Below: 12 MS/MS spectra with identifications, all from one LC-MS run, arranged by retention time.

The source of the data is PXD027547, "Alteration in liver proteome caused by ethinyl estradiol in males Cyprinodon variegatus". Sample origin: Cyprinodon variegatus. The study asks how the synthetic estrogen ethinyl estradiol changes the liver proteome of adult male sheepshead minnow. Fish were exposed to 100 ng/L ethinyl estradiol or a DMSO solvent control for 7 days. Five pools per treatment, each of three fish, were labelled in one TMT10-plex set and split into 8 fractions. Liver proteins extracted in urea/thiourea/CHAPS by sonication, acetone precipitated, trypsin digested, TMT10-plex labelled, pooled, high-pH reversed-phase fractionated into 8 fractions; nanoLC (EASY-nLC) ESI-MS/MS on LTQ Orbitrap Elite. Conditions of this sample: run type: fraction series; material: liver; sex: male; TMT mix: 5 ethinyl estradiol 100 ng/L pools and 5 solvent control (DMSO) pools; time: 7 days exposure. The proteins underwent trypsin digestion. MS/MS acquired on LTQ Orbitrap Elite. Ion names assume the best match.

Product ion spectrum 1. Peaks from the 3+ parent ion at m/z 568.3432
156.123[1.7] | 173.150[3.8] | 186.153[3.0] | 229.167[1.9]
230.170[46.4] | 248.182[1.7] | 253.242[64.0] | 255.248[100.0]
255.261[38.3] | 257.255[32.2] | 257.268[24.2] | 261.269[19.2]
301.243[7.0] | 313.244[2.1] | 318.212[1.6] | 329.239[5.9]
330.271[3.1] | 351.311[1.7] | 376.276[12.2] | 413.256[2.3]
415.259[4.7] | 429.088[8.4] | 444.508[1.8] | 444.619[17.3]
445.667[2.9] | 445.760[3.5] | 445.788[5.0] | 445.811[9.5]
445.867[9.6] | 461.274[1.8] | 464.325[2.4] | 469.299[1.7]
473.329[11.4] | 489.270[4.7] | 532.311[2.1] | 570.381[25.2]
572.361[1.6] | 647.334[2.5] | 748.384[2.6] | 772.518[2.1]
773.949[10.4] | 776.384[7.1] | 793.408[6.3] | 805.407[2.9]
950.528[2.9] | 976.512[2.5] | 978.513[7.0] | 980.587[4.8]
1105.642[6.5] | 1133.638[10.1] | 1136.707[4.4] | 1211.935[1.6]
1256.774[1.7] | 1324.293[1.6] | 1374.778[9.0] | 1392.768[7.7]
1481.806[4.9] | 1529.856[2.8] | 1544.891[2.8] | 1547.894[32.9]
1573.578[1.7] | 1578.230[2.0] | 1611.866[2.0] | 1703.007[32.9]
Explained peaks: 230.170 (intact tag) | 1703.007 (parent) | 570.381 (y3) | 376.276 (y1) | 473.329 (y2) | 1133.638 (b6) | 1374.778 (y8) | 776.384 (b5) | 301.243 (a1) | 1105.642 (a6) | 329.239 (b1) | 489.270 (b2) | 748.384 (a5) | 647.334 (b4) | 464.325 (y4 2+) | 532.311 (a3) | 461.274 (a2) | 572.361 (y6 2+)
Likeliest peptide: [+229.1629]-VC[+57.0215]ASEK[+229.1629]PPK[+229.1629] [confident]
Intensity explained: 29% | Order not shown by the fragments: none

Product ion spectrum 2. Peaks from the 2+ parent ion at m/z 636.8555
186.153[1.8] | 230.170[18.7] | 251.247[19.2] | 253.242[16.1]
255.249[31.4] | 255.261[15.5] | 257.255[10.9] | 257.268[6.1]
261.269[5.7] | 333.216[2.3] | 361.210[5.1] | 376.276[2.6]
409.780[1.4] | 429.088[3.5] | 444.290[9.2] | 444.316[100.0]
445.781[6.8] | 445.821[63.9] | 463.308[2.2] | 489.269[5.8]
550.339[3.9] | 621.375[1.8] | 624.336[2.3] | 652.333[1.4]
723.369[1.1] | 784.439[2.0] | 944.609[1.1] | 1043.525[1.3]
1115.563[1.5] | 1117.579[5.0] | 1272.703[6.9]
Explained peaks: 230.170 (intact tag) | 1272.703 (parent) | 489.269 (b2) | 361.210 (b1) | 550.339 (y3) | 376.276 (y1) | 624.336 (a3) | 333.216 (a1) | 463.308 (y2) | 784.439 (y5) | 621.375 (y4) | 652.333 (b3) | 723.369 (b4)
Likeliest peptide: [+229.1629]-MQYASSK[+229.1629] [probable]
Intensity explained: 16% | Organism: Cyprinodon variegatus | Order not shown by the fragments: none

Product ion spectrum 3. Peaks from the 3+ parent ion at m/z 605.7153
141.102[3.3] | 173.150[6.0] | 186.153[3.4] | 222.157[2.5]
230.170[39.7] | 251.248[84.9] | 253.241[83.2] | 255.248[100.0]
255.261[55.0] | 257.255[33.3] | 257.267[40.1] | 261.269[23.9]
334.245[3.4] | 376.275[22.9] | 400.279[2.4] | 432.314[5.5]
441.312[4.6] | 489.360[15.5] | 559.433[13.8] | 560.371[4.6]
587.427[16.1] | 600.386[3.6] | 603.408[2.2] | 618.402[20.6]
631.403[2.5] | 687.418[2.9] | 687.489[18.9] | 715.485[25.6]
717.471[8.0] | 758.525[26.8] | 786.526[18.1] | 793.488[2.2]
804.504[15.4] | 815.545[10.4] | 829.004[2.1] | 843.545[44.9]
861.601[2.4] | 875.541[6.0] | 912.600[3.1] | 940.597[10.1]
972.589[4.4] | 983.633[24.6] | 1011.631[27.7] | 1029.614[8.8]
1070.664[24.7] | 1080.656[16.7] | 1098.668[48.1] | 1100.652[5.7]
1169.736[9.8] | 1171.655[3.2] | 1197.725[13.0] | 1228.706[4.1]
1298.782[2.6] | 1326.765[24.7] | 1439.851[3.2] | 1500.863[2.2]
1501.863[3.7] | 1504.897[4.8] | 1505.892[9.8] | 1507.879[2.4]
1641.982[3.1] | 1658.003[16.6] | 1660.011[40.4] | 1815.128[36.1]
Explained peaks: 1098.668 (b7) | 843.545 (b4) | 230.170 (intact tag) | 1815.128 (parent) | 1011.631 (b6) | 758.525 (a3) | 715.485 (b2) | 1326.765 (b9) | 983.633 (a6) | 376.275 (y1) | 618.402 (y3) | 687.489 (a2) | 786.526 (b3) | 1080.656 (b7-H2O) | 587.427 (b1) | 489.360 (y2) | 804.504 (y5) | 559.433 (a1) | 1197.725 (b8) | 815.545 (a4) | 940.597 (b5) | 1169.736 (a8) | 1029.614 (y8) | 717.471 (y4) | 875.541 (y6) | 1100.652 (y9) | 972.589 (y7) | 1228.706 (y10) | 600.386 (y3-H2O) | 1439.851 (b10) | 912.600 (a5) | 1298.782 (a9)
Likeliest peptide: [+229.1629]-K[+229.1629]QAGPASVELK[+229.1629] [confident]
Intensity explained: 49% | Order not shown by the fragments: none

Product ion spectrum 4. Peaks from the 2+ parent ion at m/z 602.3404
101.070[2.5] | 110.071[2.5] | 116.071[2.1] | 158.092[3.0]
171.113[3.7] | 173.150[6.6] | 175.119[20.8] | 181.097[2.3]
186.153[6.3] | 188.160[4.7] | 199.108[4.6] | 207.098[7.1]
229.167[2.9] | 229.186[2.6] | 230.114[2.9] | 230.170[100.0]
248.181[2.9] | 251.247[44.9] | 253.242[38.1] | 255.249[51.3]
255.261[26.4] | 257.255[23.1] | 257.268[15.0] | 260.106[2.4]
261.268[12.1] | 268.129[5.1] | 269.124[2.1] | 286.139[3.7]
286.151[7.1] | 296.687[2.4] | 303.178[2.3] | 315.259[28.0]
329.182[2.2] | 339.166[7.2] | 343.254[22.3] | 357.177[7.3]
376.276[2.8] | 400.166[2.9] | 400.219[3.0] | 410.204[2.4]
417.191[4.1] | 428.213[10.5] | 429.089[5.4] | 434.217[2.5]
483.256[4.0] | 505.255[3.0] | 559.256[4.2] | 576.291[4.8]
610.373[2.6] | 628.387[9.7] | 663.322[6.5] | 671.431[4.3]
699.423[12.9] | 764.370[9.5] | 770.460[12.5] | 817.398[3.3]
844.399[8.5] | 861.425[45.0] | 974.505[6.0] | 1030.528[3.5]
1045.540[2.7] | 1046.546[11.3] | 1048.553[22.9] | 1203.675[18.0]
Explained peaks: 230.170 (intact tag) | 861.425 (y8) | 315.259 (a1) | 343.254 (b1) | 175.119 (y1) | 1203.675 (parent) | 699.423 (b5) | 770.460 (b6) | 428.213 (internal PTSAA) | 628.387 (b4) | 764.370 (y7) | 844.399 (y8-NH3) | 357.177 (internal PTSA) | 286.151 (y2-NH3) | 663.322 (y6) | 268.129 (internal PTS-H2O) | 576.291 (y5) | 671.431 (a5) | 559.256 (internal PTSAAM) | 417.191 (y3-NH3) | 286.139 (internal PTS) | 158.092 (y1-NH3) | 505.255 (y4) | 230.114 (internal SAA) | 610.373 (b4-H2O) | 434.217 (y3) | 101.070 (immonium Q) | 303.178 (y2)
Likeliest peptide: [+229.1629]-LPTSAAMQR [confident]
Intensity explained: 51% | Organism: Cyprinodon variegatus | Order not shown by the fragments: none

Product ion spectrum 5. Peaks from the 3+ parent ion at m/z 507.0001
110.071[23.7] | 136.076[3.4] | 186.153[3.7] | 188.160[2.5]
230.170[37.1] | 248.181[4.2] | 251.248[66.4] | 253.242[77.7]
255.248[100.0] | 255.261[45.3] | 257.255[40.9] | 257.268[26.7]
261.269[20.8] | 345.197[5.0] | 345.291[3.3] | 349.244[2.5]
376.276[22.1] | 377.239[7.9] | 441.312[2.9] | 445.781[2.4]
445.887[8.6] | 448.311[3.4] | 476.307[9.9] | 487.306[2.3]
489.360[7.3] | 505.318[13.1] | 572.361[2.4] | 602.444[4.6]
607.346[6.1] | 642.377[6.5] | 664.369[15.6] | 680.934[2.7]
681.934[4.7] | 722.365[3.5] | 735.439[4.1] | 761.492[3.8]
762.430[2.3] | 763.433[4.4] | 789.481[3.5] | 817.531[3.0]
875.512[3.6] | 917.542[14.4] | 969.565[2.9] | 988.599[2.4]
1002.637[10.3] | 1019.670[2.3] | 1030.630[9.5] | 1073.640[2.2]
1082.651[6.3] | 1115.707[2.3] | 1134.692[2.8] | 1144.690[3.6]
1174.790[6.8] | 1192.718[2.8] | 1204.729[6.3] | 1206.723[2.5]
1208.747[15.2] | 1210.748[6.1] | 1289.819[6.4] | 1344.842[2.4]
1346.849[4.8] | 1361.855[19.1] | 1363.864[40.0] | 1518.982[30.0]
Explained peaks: 230.170 (intact tag) | 1518.982 (parent) | 376.276 (y1) | 917.542 (b4) | 1002.637 (a5) | 1030.630 (b5) | 489.360 (y2) | 1174.790 (y6) | 345.197 (b1) | 602.444 (y3) | 761.492 (a3) | 789.481 (b3) | 817.531 (y5) | 572.361 (b6 2+)
Likeliest peptide: [+229.1629]-DK[+229.1629]SQLLK[+229.1629] [probable]
Intensity explained: 20% | Organism: Cyprinodon variegatus | Order not shown by the fragments: none

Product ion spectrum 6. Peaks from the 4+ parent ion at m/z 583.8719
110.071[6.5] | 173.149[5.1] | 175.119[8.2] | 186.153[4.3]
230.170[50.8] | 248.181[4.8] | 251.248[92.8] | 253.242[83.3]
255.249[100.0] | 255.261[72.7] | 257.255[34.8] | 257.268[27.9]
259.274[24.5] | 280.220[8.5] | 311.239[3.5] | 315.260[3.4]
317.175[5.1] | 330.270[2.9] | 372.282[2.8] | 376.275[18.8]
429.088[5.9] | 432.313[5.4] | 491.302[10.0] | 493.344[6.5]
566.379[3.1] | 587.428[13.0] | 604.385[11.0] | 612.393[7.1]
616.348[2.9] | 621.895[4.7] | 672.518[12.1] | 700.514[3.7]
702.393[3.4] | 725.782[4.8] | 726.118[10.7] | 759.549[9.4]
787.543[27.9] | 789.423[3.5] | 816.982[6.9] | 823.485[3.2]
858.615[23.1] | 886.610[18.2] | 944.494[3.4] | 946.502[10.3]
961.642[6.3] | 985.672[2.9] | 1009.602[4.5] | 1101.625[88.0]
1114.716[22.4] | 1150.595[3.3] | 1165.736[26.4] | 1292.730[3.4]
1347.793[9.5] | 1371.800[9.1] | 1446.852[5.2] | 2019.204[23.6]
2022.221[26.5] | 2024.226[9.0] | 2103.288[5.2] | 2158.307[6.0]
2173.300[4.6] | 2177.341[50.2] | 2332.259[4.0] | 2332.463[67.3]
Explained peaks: 2332.463 (parent) | 230.170 (intact tag) | 787.543 (b3) | 858.615 (a4) | 1114.716 (b6) | 376.275 (y1) | 886.610 (b4) | 587.428 (b1) | 672.518 (a2) | 604.385 (y3) | 491.302 (y2) | 1347.793 (y7) | 759.549 (a3) | 816.982 (y10 2+) | 493.344 (b5 2+) | 961.642 (y4) | 1446.852 (y8) | 621.895 (b7 2+) | 700.514 (b2) | 985.672 (b5)
Likeliest peptide: [+229.1629]-K[+229.1629]ISVVEQEK[+229.1629]IDK[+229.1629] [confident]
Intensity explained: 29% | Organism: Cyprinodon variegatus | Order not shown by the fragments: none

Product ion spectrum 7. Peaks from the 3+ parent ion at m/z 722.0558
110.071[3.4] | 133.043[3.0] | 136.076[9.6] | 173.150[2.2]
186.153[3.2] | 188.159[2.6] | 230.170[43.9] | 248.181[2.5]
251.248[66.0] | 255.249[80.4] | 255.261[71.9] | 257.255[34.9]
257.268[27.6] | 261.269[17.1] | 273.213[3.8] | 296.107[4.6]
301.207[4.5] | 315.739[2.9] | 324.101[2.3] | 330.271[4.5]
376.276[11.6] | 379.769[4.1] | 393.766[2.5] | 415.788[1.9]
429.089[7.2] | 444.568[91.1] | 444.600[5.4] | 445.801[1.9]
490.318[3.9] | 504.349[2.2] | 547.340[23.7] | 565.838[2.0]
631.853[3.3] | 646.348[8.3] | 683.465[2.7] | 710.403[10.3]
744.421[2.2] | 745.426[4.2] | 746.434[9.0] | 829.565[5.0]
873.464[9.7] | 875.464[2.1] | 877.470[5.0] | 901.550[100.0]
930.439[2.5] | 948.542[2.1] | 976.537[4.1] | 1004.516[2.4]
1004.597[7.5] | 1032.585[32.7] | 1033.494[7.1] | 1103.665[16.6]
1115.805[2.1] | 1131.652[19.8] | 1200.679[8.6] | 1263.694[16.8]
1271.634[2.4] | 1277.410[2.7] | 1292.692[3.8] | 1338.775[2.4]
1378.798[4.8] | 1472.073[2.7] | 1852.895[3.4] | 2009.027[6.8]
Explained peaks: 901.550 (b4) | 230.170 (intact tag) | 1032.585 (b5) | 547.340 (y3) | 1131.652 (b6) | 1103.665 (a6) | 376.276 (y1) | 710.403 (y4) | 873.464 (y5) | 136.076 (immonium Y) | 646.348 (b7 2+) | 1004.597 (a5) | 1033.494 (y6) | 301.207 (b1) | 490.318 (y2) | 273.213 (a1) | 133.043 (immonium C(cam)) | 393.766 (b3 2+)
Likeliest peptide: [+229.1629]-AK[+229.1629]QDMVC[+57.0215]YYGNK[+229.1629] [confident]
Intensity explained: 37% | Organism: Cyprinodon variegatus | Order not shown by the fragments: K2-Q3

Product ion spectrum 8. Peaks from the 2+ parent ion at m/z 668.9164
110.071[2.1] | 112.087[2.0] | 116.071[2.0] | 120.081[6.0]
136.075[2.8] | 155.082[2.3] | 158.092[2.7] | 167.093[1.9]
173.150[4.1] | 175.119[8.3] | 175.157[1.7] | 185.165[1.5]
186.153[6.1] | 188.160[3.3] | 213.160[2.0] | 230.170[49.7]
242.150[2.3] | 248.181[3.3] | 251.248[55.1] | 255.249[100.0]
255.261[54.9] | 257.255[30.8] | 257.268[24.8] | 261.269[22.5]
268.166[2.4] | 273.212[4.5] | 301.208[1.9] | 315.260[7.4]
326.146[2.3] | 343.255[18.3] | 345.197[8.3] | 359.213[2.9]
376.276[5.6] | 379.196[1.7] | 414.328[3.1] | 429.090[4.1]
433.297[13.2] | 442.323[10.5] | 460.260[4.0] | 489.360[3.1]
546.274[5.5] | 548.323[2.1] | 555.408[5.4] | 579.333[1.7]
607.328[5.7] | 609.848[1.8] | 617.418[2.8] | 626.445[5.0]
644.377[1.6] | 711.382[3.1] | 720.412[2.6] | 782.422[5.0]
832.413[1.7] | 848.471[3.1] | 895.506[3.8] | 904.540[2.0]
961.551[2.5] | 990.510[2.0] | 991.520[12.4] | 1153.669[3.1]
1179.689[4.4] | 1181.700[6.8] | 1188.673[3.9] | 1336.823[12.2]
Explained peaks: 230.170 (intact tag) | 343.255 (b1) | 433.297 (y2) | 1336.823 (parent) | 442.323 (b2) | 315.260 (a1) | 376.276 (y1) | 555.408 (b3) | 626.445 (b4) | 782.422 (y5) | 895.506 (y6) | 414.328 (a2) | 711.382 (y4) | 136.075 (immonium Y) | 961.551 (b7) | 548.323 (y3) | 904.540 (b6)
Likeliest peptide: [+229.1629]-LVLAYDGK[+229.1629] [confident]
Intensity explained: 26% | Organism: Cyprinodon variegatus | Order not shown by the fragments: none

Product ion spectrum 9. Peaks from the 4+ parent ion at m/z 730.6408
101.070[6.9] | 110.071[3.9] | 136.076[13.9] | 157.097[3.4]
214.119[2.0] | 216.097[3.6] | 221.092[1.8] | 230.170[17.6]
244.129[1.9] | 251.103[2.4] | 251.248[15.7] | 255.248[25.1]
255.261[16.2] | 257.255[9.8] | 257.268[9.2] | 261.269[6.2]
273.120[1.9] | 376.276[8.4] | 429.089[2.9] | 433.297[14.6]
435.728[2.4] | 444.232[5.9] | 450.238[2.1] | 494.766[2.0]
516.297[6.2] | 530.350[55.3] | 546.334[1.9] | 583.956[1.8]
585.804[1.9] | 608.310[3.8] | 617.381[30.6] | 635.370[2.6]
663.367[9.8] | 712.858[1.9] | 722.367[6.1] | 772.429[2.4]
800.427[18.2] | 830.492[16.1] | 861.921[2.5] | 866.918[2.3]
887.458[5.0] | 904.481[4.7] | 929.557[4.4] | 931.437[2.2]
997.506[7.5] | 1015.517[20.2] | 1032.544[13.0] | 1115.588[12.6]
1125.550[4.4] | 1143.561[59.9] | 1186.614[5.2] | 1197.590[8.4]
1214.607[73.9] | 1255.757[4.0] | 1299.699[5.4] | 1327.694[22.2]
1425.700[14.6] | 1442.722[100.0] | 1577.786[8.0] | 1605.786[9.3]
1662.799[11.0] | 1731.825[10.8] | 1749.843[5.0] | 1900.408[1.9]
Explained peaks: 1442.722 (b11) | 1214.607 (b9) | 530.350 (y3) | 617.381 (y4) | 1327.694 (b10) | 1015.517 (b7) | 800.427 (b5) | 230.170 (intact tag) | 830.492 (y7) | 1425.700 (b11-NH3) | 433.297 (y2) | 136.076 (immonium Y) | 1662.799 (b13) | 1731.825 (b14-H2O) | 663.367 (b4) | 1605.786 (b12) | 376.276 (y1) | 1197.590 (b9-NH3) | 1577.786 (a12) | 997.506 (b7-H2O) | 101.070 (immonium Q) | 516.297 (b3) | 444.232 (b6 2+) | 1299.699 (a10) | 1186.614 (a9) | 887.458 (b6) | 1749.843 (b14) | 929.557 (y8) | 110.071 (immonium H) | 216.097 (internal SQ) | 157.097 (internal VG) | 635.370 (a4) | 772.429 (a5) | 214.119 (internal VGG) | 273.120 (internal GSQ) | 712.858 (b11-H2O 2+) | 244.129 (internal GVS) | 221.092 (internal YG)
Likeliest peptide: [+229.1629]-QGTFHSQQALDYGSQLVGGVSPGK[+229.1629] [confident]
Intensity explained: 71% | Organism: Cyprinodon variegatus | Order not shown by the fragments: Q1-T3, Q8-A9, Q15-L16, G18-V20

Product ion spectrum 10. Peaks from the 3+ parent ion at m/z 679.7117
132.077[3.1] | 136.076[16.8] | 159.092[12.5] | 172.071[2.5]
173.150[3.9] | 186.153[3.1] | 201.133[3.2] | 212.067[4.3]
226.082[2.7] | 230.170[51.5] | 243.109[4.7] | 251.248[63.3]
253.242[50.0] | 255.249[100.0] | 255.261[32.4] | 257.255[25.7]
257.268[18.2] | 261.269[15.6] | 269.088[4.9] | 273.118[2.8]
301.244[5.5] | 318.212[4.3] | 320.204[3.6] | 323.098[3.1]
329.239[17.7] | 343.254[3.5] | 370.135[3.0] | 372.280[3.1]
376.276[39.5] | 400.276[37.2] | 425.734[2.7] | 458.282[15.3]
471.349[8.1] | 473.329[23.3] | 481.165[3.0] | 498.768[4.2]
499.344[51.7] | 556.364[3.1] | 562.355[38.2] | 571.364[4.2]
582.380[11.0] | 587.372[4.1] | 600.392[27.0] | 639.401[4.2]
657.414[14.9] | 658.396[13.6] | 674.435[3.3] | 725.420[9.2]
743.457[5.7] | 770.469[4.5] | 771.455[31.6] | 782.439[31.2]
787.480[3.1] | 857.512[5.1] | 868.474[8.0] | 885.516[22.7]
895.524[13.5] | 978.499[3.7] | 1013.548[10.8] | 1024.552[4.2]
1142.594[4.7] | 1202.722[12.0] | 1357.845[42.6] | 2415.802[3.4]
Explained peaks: 499.344 (b3) | 230.170 (intact tag) | 376.276 (y1) | 562.355 (y2) | 400.276 (b2) | 771.455 (b6) | 782.439 (y4) | 600.392 (b4) | 329.239 (b1) | 136.076 (immonium Y) | 657.414 (b5) | 895.524 (y5) | 159.092 (immonium W) | 582.380 (b4-H2O) | 1013.548 (b8) | 725.420 (y3) | 471.349 (a3) | 868.474 (b7-NH3) | 743.457 (a6) | 301.244 (a1) | 243.109 (internal NQ) | 1142.594 (b9) | 639.401 (b5-H2O) | 372.280 (a2) | 273.118 (internal TGN) | 172.071 (internal GN)
Likeliest peptide: [+229.1629]-VAVTGNNQELGYWK[+229.1629] [confident]
Intensity explained: 47% | Organism: Cyprinodon variegatus | Order not shown by the fragments: N7-Q8

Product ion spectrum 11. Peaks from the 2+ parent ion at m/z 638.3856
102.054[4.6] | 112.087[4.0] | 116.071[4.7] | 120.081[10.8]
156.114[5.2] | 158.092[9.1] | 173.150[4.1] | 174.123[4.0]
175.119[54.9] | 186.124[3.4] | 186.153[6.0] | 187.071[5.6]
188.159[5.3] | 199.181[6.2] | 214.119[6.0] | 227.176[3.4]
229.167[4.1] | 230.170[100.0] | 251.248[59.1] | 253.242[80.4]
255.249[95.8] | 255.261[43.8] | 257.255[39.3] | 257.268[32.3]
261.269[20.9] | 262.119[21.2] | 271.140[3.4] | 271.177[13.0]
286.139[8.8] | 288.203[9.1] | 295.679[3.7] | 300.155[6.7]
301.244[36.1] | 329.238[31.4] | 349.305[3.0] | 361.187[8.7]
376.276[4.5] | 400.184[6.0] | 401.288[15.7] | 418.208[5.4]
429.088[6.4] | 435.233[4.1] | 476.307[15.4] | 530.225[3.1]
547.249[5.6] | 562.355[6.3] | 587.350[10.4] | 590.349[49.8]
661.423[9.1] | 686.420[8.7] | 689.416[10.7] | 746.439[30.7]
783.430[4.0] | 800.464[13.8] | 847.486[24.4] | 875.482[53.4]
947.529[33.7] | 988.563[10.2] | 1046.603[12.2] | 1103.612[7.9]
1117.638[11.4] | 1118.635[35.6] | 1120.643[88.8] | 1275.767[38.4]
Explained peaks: 230.170 (intact tag) | 175.119 (y1) | 875.482 (b6) | 590.349 (b3) | 1275.767 (parent) | 301.244 (a1) | 947.529 (y8) | 329.238 (b1) | 746.439 (b5) | 847.486 (a6) | 401.288 (y3) | 476.307 (b2) | 800.464 (y7) | 271.177 (y2-NH3) | 120.081 (immonium F) | 689.416 (b4) | 587.350 (y5) | 988.563 (b7) | 158.092 (y1-NH3) | 661.423 (a4) | 288.203 (y2) | 286.139 (internal VGE) | 686.420 (y6) | 361.187 (internal FNV) | 300.155 (internal GEI) | 562.355 (a3) | 400.184 (internal NVGE) | 418.208 (internal FNVG) | 102.054 (immonium E) | 112.087 (immonium R-NH3) | 783.430 (y7-NH3) | 271.140 (internal NVG)
Likeliest peptide: [+229.1629]-VFNVGEIIR [confident]
Intensity explained: 50% | Organism: Cyprinodon variegatus | Order not shown by the fragments: none

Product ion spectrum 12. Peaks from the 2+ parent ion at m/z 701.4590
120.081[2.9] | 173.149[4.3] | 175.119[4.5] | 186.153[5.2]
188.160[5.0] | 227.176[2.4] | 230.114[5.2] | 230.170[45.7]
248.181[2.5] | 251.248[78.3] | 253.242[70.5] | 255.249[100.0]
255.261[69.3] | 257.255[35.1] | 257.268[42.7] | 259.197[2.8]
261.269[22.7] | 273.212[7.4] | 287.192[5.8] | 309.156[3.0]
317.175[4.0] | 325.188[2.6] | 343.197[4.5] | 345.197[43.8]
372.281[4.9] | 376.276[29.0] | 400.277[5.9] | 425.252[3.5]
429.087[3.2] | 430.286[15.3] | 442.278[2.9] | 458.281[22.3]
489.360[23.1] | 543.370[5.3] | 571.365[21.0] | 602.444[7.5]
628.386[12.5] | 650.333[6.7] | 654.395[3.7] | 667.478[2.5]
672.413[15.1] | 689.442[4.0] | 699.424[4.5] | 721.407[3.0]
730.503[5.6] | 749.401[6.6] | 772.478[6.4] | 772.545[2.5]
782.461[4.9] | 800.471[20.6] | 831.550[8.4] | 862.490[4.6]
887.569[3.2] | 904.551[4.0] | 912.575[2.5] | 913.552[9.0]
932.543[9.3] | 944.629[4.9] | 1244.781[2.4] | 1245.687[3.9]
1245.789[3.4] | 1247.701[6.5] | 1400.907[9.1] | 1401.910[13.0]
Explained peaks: 230.170 (intact tag) | 345.197 (b1) | 376.276 (y1) | 489.360 (y2) | 458.281 (b2) | 571.365 (b3) | 800.471 (b5) | 430.286 (a2) | 672.413 (b4) | 1401.910 (parent) | 913.552 (b6) | 831.550 (y5) | 602.444 (y3) | 772.478 (a5) | 730.503 (y4) | 543.370 (a3) | 944.629 (y6) | 782.461 (b5-H2O) | 343.197 (internal LTQ) | 325.188 (internal LTQ-H2O)
Likeliest peptide: [+229.1629]-DILTQIIK[+229.1629] [confident]
Intensity explained: 34% | Order not shown by the fragments: none